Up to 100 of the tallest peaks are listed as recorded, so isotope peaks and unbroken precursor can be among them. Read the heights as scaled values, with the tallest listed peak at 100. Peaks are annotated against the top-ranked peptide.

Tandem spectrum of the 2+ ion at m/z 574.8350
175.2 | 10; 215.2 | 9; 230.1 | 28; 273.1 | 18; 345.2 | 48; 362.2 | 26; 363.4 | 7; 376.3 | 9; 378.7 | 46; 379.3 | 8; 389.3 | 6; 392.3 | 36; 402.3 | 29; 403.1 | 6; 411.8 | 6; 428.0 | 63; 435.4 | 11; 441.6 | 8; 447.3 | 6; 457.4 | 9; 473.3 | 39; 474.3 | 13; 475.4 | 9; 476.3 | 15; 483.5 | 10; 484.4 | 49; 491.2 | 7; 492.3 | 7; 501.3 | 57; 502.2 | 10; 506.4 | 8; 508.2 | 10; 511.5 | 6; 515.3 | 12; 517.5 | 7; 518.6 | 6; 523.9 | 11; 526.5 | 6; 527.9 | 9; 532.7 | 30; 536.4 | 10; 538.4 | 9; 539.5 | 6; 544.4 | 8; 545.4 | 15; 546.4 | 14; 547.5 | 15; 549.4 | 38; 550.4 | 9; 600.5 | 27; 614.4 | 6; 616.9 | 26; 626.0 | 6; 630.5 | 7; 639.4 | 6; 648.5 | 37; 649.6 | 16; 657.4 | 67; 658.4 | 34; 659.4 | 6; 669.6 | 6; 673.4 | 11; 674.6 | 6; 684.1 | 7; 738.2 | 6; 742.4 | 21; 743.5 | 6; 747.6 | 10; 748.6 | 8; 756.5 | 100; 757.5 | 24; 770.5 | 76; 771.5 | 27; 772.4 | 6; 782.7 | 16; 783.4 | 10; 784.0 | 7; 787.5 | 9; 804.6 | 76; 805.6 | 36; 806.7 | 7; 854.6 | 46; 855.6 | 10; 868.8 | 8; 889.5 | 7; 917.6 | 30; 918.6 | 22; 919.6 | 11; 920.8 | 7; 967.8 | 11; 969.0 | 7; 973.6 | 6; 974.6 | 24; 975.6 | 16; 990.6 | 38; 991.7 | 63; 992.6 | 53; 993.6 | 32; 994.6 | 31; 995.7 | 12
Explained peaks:
175.2  y1
215.2  y2-17
345.2  b1
379.3  y3
402.3  b2
403.1  b2 isotope
473.3  a3
492.3  y4
501.3  b3
502.2  b3 isotope
549.4  y5
550.4  y5 isotope
600.5  b4
639.4  b5-18
648.5  y6
649.6  y6 isotope
657.4  b5
658.4  b5 isotope
747.6  y7
770.5  b6
771.5  b6 isotope
787.5  y8-17
804.6  y8
805.6  y8 isotope
917.6  b7
918.6  b7 isotope
974.6  b8
975.6  b8 isotope
Interpretation: [+229.1629]-DGVVGLFGR
Confidence in the match: high
Precursor error: +0.2 ppm
Matched intensity: 40%
Backbone bonds with an ion: 8 of 8
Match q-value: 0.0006
Measured neutral mass: 1147.655 Da
Order taken from the database: none

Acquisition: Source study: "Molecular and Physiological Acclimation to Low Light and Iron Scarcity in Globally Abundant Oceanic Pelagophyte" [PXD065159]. The biological source of the sample is Pelagomonas calceolata. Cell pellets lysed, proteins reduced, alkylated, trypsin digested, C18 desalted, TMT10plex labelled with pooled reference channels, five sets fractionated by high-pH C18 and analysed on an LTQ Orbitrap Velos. Conditions of this sample: strain: CCMP1756; material: cells; medium: Aquil synthetic seawater; mixed conditions: iron replete, deplete and resupply at high and low light, day and night, plus pooled reference; fraction: 4. Digestion: trypsin. Fragmentation was carried out by CID, with LTQ Orbitrap Velos as the instrument. Fragment tolerance: 0.5 m/z.